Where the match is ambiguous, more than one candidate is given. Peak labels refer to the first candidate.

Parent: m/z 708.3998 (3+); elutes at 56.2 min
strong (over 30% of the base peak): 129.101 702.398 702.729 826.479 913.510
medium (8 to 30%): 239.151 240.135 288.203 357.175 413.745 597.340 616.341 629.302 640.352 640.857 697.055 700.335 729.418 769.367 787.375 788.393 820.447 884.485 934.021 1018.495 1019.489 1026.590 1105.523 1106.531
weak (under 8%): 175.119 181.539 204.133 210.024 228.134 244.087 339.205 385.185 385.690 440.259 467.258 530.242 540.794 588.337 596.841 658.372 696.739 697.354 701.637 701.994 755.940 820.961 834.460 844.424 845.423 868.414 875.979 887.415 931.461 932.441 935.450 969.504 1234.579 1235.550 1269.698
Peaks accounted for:
y1 +R 175.119
y2 +L 288.203
y5 +AQE 616.341
y6 +L 729.418
y7 +P 826.479
y7²⁺ 413.745
y8 +S 913.510
y9 +L 1026.590
y11 +DK 1269.698
y13²⁺ +LQ 755.940
y14²⁺ +E 820.447
y15²⁺ +Q 884.485
y16²⁺ +V 934.021
b8 969.504
y15-NH3²⁺ 875.979
b2-H2O 239.151
b2-NH3 240.135
b3-NH3 339.205
b4-NH3 467.258
b9-NH3²⁺ 540.794
b10-H2O²⁺ 596.841
b10-NH3²⁺ 597.340
b11-H2O²⁺ 640.352
b11-NH3²⁺ 640.857
p-H2O³⁺ 702.398
p-NH3³⁺ 702.729
internal VQ 228.134
internal VQE 357.175
Proposed sequence: QKVQELQDKLSPLAQELR
Est. probability: 0.99
Runners-up: none
Precursor error: +1.4 ppm; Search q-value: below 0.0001; Source protein: Apolipoprotein A-I (APOA1, P15497); Position in protein: 155-172; Taxon: Bos taurus; Neutral mass: 2122.178 Da; Order not shown by the fragments: Q1-K2, L6-Q7, A14-E16
Probable second peptide in the scan: HTFSGVASVESSSGEAFHVGK [z=3] - y2 204.133, y4 440.259, b6 629.302, y6 658.372, b8 787.375, y9 931.461, y10 1018.495, y11 1105.523

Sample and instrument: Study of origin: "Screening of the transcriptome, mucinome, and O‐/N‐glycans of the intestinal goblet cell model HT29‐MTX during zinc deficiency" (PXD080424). The sample comes from Homo sapiens. Digestion of the proteins employed trypsin. Fragmentation: HCD; instrument: Orbitrap Eclipse.